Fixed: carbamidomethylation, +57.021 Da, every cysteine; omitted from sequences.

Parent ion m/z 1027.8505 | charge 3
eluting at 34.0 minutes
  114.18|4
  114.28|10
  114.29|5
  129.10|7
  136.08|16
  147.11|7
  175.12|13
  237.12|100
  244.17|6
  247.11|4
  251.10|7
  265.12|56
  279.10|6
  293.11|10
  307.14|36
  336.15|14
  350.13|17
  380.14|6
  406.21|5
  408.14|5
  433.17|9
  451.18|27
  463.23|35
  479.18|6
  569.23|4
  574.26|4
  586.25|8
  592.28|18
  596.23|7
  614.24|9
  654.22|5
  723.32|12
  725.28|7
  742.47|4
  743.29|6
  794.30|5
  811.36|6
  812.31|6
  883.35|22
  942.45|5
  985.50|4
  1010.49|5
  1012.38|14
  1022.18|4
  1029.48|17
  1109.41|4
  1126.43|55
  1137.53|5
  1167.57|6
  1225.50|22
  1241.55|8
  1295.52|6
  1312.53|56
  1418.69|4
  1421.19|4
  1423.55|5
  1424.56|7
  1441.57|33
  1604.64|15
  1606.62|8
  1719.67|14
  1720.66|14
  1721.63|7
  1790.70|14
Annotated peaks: -
ID: unidentified
Neutral mass: 3080.530 Da

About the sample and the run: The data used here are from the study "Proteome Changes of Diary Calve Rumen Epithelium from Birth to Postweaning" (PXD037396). Source organism: Bos taurus. Recorded for this sample: strain: Holstein; material: rumen epithelium. Digestion enzyme: trypsin. Mass spectrometer Q Exactive HF, fragmentation HCD.